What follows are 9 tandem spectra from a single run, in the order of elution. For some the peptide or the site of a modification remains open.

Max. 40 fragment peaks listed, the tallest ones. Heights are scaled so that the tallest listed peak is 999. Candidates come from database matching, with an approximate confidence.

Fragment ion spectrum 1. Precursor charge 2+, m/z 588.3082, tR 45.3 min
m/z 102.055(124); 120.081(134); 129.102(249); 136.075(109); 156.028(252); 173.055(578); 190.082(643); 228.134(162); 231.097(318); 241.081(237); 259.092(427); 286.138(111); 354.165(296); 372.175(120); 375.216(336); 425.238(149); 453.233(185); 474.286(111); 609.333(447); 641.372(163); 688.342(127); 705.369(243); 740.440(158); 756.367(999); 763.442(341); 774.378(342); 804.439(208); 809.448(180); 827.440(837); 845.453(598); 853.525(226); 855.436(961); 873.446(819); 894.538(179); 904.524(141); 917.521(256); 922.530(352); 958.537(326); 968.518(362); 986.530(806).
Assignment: EELVLSTTLDG-[Amidated] (0.85) / another sequence or form (0.15)
Elemental formula: C50H86N12O20
Backbone bonds with an ion: 5 of 10
Measured neutral mass: 1174.602 Da
Peak identities:
ion	m/z
b(8)-H2O	855.436
b(8)	873.446
b(9)	986.530
y(2)	190.082
a(8)	845.453
b(2)	259.092
b(9)-H2O	968.518
a(9)	958.537
a(2)	231.097
b(3)-H2O	354.165
y(9)	917.521
y(7)	705.369
b(2)-H2O	241.081
y(8)	804.439
b(4)-H2O	453.233
a(1)	102.055
b(3)	372.175

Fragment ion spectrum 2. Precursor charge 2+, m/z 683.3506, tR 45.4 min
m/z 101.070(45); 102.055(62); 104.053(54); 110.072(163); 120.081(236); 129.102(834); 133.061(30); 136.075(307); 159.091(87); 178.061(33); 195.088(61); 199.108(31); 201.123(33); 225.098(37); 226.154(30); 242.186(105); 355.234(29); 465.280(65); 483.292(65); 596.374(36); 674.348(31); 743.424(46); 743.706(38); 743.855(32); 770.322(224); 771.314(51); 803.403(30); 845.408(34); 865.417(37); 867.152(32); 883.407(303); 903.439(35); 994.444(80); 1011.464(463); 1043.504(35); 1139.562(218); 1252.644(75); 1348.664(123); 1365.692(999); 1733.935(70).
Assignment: [Acetyl]-ALKQISSNRC[Carbamidomethyl]F (0.98)
Elemental formula: C58H96N18O18S
Backbone bonds with an ion: 5 of 10
Measured neutral mass: 1364.687 Da
Peak identities:
ion	m/z
p	1365.692
y(8)	1011.464
y(7)	883.407
F immonium	120.081
y(6)	770.322
y(9)	1139.562
y(8)-NH3	994.444
y(10)	1252.644
b(4)	483.292
b(4)-H2O	465.280
Q immonium	101.070
b(5)	596.374
p-H2O++	674.348
b(3)	355.234

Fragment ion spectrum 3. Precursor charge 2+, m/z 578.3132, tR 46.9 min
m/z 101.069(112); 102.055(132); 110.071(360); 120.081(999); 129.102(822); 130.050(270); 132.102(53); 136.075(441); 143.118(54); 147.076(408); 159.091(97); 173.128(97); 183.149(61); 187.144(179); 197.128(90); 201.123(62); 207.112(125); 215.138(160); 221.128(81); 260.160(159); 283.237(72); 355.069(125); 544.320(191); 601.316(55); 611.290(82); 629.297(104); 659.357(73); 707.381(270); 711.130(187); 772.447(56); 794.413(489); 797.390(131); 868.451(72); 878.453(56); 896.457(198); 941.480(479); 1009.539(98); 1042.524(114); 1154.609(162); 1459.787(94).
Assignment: LTFSYGRALQ (0.99)
Elemental formula: C53H82N14O15
Backbone bonds with an ion: 7 of 9
Measured neutral mass: 1154.612 Da
Peak identities:
ion	m/z
F immonium	120.081
y(7)	794.413
y(8)	941.480
Y immonium	136.075
y(1)	147.076
y(6)	707.381
y(1)-NH3	130.050
b(8)	896.457
y(5)	544.320
a(2)	187.144
b(2)	215.138
y(2)	260.160
y(9)	1042.524
Q immonium	101.069
b(9)	1009.539
b(2)-H2O	197.128
b(8)-H2O	878.453

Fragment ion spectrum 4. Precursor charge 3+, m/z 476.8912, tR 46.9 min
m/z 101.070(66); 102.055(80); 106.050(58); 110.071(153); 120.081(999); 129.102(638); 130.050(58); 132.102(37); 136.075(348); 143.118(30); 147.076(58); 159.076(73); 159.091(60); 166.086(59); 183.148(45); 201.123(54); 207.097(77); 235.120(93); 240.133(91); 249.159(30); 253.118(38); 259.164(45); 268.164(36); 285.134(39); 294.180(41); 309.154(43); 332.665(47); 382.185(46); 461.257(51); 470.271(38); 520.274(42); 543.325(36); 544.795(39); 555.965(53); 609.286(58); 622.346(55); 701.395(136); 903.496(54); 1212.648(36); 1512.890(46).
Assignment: FPHFYQADEKF (0.80) / another sequence or form (0.20)
Measured neutral mass: 1427.652 Da
Peak identities:
ion	m/z
F immonium	120.081
Y immonium	136.075
H immonium	110.071
int. PH	235.120
E immonium	102.055
Q immonium	101.070
y(1)	166.086
y(5)	609.286
b(3)	382.185
y(2)	294.180
int. HF	285.134

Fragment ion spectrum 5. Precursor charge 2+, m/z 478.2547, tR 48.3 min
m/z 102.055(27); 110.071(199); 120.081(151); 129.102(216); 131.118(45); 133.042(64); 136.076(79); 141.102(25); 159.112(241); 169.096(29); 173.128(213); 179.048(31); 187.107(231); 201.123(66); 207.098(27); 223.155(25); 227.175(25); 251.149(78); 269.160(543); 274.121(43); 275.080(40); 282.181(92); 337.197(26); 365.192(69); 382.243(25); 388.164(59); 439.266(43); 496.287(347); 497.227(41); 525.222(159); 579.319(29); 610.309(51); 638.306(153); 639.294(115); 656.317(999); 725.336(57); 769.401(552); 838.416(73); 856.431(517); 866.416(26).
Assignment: VSIC[Carbamidomethyl]GGIHL (0.99)
Elemental formula: C41H70N12O12S
Backbone bonds with an ion: 7 of 8
Measured neutral mass: 954.495 Da
Peak identities:
ion	m/z
y(6)	656.317
y(7)	769.401
y(2)	269.160
y(8)	856.431
y(5)	496.287
a(2)	159.112
b(2)	187.107
int. SI-CO	173.128
H immonium	110.071
b(3)-H2O	282.181
y(2)-H2O	251.149
y(8)-H2O	838.416
int. GGIH	365.192
int. SI	201.123
C(cam) immonium	133.042
int. IC[Carbamidomethyl]GG	388.164
int. IC[Carbamidomethyl]	274.121
y(4)	439.266
int. C[Carbamidomethyl]GG	275.080
b(2)-H2O	169.096
y(3)	382.243

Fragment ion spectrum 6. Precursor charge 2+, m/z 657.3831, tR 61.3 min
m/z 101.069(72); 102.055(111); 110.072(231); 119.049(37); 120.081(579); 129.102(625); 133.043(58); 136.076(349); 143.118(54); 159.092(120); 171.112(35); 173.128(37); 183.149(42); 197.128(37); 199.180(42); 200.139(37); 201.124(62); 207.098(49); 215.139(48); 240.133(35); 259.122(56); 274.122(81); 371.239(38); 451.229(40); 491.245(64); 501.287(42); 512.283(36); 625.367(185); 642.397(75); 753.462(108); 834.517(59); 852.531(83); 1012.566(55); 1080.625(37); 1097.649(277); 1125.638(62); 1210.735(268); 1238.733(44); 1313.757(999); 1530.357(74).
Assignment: [Acetyl]-ALRELKVC[Carbamidomethyl]LLG (0.45) / [Acetyl]-AIRELKVC[Carbamidomethyl]LLG (0.45)
Measured neutral mass: 1312.752 Da
Peak identities (first sequence):
ion	m/z
p	1313.757
a(9)	1097.649
a(10)	1210.735
b(5)	625.367
E immonium	102.055
b(6)	753.462
b(7)	852.531
b(9)	1125.638
b(7)-H2O	834.517
C(cam) immonium	133.043
b(8)	1012.566
b(10)	1238.733
b(4)	512.283
y(2)-H2O	171.112

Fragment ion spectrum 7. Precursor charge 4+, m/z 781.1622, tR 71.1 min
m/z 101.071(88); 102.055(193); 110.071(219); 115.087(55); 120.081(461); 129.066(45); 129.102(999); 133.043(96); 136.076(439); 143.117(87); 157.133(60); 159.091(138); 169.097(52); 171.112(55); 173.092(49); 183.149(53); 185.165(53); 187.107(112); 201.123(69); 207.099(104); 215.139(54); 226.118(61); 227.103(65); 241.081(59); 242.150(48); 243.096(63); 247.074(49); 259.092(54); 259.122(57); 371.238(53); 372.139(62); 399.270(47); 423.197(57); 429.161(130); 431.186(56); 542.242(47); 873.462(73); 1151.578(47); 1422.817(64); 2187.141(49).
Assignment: no peptide assigned
Measured neutral mass: 3120.620 Da

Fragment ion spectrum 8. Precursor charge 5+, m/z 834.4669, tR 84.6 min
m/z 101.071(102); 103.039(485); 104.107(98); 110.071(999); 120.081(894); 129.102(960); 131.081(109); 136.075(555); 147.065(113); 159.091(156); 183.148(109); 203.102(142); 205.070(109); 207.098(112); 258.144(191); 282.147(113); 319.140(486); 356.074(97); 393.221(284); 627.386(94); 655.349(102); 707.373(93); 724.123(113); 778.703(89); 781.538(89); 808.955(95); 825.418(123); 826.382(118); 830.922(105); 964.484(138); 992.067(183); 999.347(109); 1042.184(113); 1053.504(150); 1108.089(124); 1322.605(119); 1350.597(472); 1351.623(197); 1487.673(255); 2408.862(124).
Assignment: unidentified
Measured neutral mass: 4167.298 Da

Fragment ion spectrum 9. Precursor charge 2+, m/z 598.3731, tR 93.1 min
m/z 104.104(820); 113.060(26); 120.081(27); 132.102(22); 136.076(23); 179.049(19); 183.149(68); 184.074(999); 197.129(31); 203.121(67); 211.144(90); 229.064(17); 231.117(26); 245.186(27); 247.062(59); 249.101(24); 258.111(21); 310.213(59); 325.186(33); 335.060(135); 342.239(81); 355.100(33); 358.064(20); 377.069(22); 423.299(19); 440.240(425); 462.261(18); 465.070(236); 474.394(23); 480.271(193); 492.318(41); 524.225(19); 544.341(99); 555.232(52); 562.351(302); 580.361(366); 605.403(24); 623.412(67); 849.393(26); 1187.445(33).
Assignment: no reliable match
Measured neutral mass: 1194.732 Da

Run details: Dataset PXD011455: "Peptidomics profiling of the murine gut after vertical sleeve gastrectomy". Material from Mus musculus was analysed. The study asks whether raised plasma GLP-1 and PYY after bariatric surgery come from changes in gut hormone production. Peptides were profiled in stomach, intestinal regions and pancreas of mice after vertical sleeve gastrectomy or sham surgery. Recorded for this sample: extract: 80% acetonitrile supernatant, HLB solid phase extraction, reduced and alkylated peptides. Digestion enzyme: none used. Instrument = Q Exactive.